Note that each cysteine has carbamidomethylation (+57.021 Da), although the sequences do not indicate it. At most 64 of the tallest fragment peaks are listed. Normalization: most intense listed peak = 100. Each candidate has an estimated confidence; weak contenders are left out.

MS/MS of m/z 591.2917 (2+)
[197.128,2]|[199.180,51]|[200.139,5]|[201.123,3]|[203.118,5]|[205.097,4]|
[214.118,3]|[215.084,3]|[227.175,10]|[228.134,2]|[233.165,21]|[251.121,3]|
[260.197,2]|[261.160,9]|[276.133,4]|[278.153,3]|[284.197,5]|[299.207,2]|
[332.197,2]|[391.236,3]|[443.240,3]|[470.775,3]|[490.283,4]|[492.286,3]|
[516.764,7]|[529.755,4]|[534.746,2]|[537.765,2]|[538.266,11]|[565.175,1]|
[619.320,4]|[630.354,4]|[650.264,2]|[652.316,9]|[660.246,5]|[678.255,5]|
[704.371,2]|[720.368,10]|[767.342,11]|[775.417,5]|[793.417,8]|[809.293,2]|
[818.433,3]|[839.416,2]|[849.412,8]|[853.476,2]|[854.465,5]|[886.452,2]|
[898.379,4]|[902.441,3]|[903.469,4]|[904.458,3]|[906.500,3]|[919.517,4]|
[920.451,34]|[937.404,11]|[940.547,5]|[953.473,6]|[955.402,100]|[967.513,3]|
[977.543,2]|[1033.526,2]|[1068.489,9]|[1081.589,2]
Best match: LIGMN(deam)CTLMK
Certainty: 99%
Not ruled out: none close
Mass error: +2.9 ppm; Source protein: Ribonucleoside-diphosphate reductase subunit M2 (RRM2, P31350); Residues: 312-321
Fragment matches:
[197.128,2] ?|[199.180,51] a2|[200.139,5] ?|[201.123,3] ?|[203.118,5] ?|[205.097,4] ?|
[214.118,3] ?|[215.084,3] ?|[227.175,10] b2|[228.134,2] ?|[233.165,21] ?|[251.121,3] ?|
[260.197,2] ?|[261.160,9] ?|[276.133,4] ?|[278.153,3] y2|[284.197,5] b3|[299.207,2] ?|
[332.197,2] ?|[391.236,3] y3|[443.240,3] ?|[470.775,3] ?|[490.283,4] ?|[492.286,3] y4|
[516.764,7] ?|[529.755,4] ?|[534.746,2] y9^2|[537.765,2] ?|[538.266,11] ?|[565.175,1] ?|
[619.320,4] ?|[630.354,4] ?|[650.264,2] ?|[652.316,9] y5|[660.246,5] ?|[678.255,5] ?|
[704.371,2] ?|[720.368,10] ?|[767.342,11] y6|[775.417,5] ?|[793.417,8] ?|[809.293,2] ?|
[818.433,3] ?|[839.416,2] ?|[849.412,8] ?|[853.476,2] ?|[854.465,5] ?|[886.452,2] ?|
[898.379,4] y7|[902.441,3] ?|[903.469,4] ?|[904.458,3] ?|[906.500,3] ?|[919.517,4] ?|
[920.451,34] ?|[937.404,11] ?|[940.547,5] ?|[953.473,6] ?|[955.402,100] y8|[967.513,3] ?|
[977.543,2] ?|[1033.526,2] ?|[1068.489,9] y9|[1081.589,2] ?

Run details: Organism of origin: Homo sapiens. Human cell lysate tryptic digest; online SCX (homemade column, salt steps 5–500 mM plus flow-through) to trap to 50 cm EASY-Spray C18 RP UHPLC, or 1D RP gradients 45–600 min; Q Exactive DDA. Conditions of this sample: run type: fraction series; material: cell lysate tryptic digest; method: 2D SCX-RP UHPLC-MS/MS, long gradients; fraction: SCX 20 mM salt step. Enzyme: trypsin. Note that fragmentation was by HCD.